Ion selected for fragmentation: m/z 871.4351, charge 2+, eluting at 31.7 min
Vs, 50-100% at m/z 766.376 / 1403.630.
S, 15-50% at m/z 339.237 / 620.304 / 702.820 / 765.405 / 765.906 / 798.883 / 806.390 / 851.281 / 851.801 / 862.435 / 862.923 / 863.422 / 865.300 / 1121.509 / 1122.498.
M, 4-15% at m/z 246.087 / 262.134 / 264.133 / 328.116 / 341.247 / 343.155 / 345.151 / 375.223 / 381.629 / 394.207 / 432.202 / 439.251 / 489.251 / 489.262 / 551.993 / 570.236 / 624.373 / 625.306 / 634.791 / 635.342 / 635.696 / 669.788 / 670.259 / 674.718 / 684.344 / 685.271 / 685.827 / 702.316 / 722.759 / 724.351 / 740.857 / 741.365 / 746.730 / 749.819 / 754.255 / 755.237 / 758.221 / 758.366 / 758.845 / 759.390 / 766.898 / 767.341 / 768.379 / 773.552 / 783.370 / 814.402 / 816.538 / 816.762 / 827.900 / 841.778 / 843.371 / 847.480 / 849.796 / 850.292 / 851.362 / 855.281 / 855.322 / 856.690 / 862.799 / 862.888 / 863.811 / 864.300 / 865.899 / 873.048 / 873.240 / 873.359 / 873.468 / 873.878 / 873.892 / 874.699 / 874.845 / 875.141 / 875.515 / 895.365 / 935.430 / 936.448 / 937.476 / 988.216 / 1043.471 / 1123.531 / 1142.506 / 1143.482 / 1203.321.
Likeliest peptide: PIKPNAGEESVMNLDK (prob. 0.85)
Modifications: none; Formula: C74H124N20O26S; Bond coverage: 9 of 15; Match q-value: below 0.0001; Observed mass: 1740.856 Da
Peak identities:
mz,ion
262.134,y2
375.223,y3
489.262,y4
620.304,y5
806.390,y7
935.430,y8
1121.509,y10
1403.630,y13
702.316,y13++
766.376,y14++
339.237,b3
684.344,b13++
814.402,y15-NH3++
862.435,prec-H2O++
862.923,prec-NH3++
702.820,y13++ M+1
863.422,prec-NH3++ M+1

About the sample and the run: Experimental condition: organism: Macaca fascicularis; material: sperm. enzyme=trypsin. Acquisition instrument: timsTOF Pro.